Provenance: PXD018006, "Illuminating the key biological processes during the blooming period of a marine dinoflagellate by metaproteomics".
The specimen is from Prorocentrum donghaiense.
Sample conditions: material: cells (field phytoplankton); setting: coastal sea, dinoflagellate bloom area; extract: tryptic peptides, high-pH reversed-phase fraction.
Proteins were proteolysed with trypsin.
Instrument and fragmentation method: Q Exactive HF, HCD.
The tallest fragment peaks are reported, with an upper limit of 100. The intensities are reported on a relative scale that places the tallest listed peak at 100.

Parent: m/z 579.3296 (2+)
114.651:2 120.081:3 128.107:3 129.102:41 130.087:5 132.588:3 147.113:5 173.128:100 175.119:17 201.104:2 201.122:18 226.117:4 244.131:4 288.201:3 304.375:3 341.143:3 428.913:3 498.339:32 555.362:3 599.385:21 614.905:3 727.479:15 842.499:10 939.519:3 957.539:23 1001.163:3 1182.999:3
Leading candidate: SIDDKTPLLR
Probability: 0.99
Modifications: none
Chemical formula: C50H88N14O17
Precursor mass error: -0.5 ppm
Cleavages seen: 7 of 9
Peak annotations: 173.13: a2, 175.12: y1, 201.12: b2, 288.20: y2, 498.34: y4, 599.39: y5, 727.48: y6, 842.50: y7, 939.52: y8-H2O, 957.54: y8